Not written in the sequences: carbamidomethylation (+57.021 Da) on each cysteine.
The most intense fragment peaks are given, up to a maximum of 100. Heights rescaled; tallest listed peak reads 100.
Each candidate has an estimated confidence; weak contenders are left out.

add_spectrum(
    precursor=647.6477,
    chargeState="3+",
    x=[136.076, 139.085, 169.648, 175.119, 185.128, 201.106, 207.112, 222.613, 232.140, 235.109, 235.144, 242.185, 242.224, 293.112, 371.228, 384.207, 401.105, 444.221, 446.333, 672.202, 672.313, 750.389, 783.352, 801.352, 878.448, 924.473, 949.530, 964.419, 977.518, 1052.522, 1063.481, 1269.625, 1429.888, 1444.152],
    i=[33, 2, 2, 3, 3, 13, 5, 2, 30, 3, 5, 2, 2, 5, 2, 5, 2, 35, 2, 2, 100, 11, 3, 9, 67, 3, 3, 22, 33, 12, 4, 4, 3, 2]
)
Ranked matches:
* DHRLDIQVYEPMPDGR (prob. 0.99)
Monoisotopic mass: 1939.9210 Da
Mass error: +0.1 ppm
Explained intensity: 83%
Cleavages seen: 8 of 15
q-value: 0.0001
Protein: Uncharacterized protein (NVIE_008290, A0A060HPB3)
Protein's organism: Nitrososphaera viennensis
Interpreted peaks:
- y1, 175.119
- y2, 232.140
- y4, 444.221
- y4++, 222.613
- y6, 672.313
- y7, 801.352
- y8, 964.419
- y9, 1063.481
- b6, 750.389
- b7, 878.448
- b8, 977.518
- b10, 1269.625
- y7-H2O, 783.352
- YE internal, 293.112
- imm. Y, 136.076

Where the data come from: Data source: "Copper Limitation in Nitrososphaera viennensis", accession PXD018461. The biological material was derived from Nitrososphaera viennensis EN76. Sample conditions: strain: EN76; material: cells; treatment: copper limitation (TETA chelator); time: 13 days; extract: TRIzol protein extract. Digestion protease: trypsin. Measured on Q Exactive Plus. These are deconvoluted peaks, so an ion of higher charge, the precursor included, can appear at its 1+ m/z.